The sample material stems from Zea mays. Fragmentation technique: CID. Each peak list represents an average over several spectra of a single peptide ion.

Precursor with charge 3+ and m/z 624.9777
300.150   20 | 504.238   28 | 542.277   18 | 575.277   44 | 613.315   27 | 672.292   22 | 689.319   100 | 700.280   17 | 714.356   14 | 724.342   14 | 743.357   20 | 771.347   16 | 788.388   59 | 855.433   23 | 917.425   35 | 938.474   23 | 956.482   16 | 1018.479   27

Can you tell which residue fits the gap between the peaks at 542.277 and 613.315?
The two peaks differ by 71.038; this matches alanine (A), residue mass 71.037.

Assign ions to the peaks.
504.238  y4
575.277  y5
689.319  y6
788.388  y7
917.425  y8
1018.479  y9
300.150  b3
542.277  b5
613.315  b6
855.433  b8
956.482  b9
672.292  y6-NH3
771.347  y7-NH3
724.342  b7-H2O
938.474  b9-H2O

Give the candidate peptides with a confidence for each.
LGELEAELTEVNANNEK
Chance of being right: 0.99

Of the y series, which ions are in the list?
y4, y5, y6, y7, y8 and y9.

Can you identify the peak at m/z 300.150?
The signal at m/z 300.150 corresponds to b3, namely the first 3 residues (LGE), charge 1+.

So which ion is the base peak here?
The signal at m/z 689.319 is annotated y6: the last 6 residues (NANNEK), charge 1+.